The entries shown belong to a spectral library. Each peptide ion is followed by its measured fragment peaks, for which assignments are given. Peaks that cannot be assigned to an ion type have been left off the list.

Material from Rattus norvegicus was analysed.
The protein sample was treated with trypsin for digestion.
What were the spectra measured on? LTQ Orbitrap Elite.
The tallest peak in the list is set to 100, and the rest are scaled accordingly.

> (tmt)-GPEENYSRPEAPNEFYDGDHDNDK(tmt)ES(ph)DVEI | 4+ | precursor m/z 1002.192
110.0712 71 = Imm-H / 120.0807 27 = Imm-F / 136.0758 39 = Imm-Y
230.1703 56 = intact tag / 243.1341 14 = y_2-H2O / 287.1920 16 = b_1
513.2883 13 = b_3 / 581.7886 34 = b_8 2+ / 642.3307 20 = b_4
694.8364 26 = b_10 2+ / 730.3555 31 = b_11 2+ / 756.3705 35 = b_5
835.9041 21 = b_13 2+ / 842.3853 24 = y_13-H3PO4 2+ / 845.3747 11 = b_20 3+
883.7175 28 = b_21 3+ / 900.4243 65 = b_14 2+ / 960.0740 17 = b_23 3+
973.9523 54 = b_15 2+ / 977.6960 40 = parent-H3PO4 4+ / 977.9466 91 = parent-H3PO4 4+ isotope
978.1971 100 = parent-H3PO4 4+ 2nd isotope / 1030.5646 19 = y_7-H3PO4 / 1055.4880 15 = b_16 2+
1113.0039 70 = b_17 2+ / 1199.0282 54 = b_19 2+ / 1374.6610 15 = y_10-H3PO4
Conf.: 98%

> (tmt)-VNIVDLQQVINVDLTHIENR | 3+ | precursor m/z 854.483
101.0709 31 = Imm-Q / 110.0712 83 = Imm-H / 175.1191 24 = y_1
230.1702 23 = intact tag / 289.1620 11 = y_2 / 418.2051 9 = y_3
443.2820 13 = b_2 / 528.3680 9 = a_3 / 531.2888 12 = y_4
556.3659 33 = b_3 / 655.4355 29 = b_4 / 668.3514 10 = y_5
769.4011 10 = y_6 / 770.4614 100 = b_5 / 882.4784 20 = y_7
883.5482 37 = b_6 / 997.5059 26 = y_8 / 1011.6035 32 = b_7
1096.5767 11 = y_9 / 1139.6659 13 = b_8 / 1210.6201 31 = y_10
1323.7037 29 = y_11 / 1422.7694 10 = y_12
Conf.: 99%

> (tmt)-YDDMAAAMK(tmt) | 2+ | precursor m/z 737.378
104.0530 2 = Imm-M / 230.1701 100 = intact tag / 318.1107 2 = int. DMA
362.1011 2 = int. DDM / 365.2386 14 = a_1 / 376.2756 34 = y_1
393.2334 16 = b_1 / 433.1380 2 = int. DDMA / 507.3163 24 = y_2
508.2605 32 = b_2 / 578.3531 25 = y_3 / 623.2874 70 = b_3
649.3906 23 = y_4 / 720.4282 17 = y_5 / 726.3326 4 = a_4
728.3721 4 = parent-H2O 2+ / 754.3279 24 = b_4 / 797.3705 8 = a_5
825.3652 32 = b_5 / 851.4684 26 = y_6 / 868.4092 5 = a_6
896.4025 33 = b_6 / 939.4457 3 = a_7 / 966.4986 13 = y_7
967.4354 26 = b_7 / 1070.4865 2 = a_8 / 1081.5226 13 = y_8
1098.4813 10 = b_8
Conf.: 99%

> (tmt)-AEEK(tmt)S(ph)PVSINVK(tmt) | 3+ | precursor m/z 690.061
230.1701 55 = intact tag / 273.2124 6 = a_1 / 301.2073 8 = b_1
376.2757 27 = y_1 / 402.2552 3 = a_2 / 430.2501 9 = b_2
458.7788 8 = b_4 2+ / 475.3444 10 = y_2 / 493.2898 69 = b_5-H3PO4 2+
559.2933 6 = b_3 / 589.3873 20 = y_3 / 591.3508 9 = b_7-H3PO4 2+
634.8665 7 = b_8-H3PO4 2+ / 640.3375 3 = b_7 2+ / 657.4021 100 = parent-H3PO4 3+
674.8476 5 = b_8-H2O 2+ / 684.0599 3 = parent-H2O 3+ / 684.3939 4 = parent-H2O 3+ isotope
702.4716 8 = y_4 / 706.4572 3 = y_9-H3PO4 2+ / 748.4302 7 = b_10-H3PO4 2+
771.4863 4 = y_5-H2O / 789.5040 20 = y_5 / 985.6290 21 = y_7
Conf.: 99%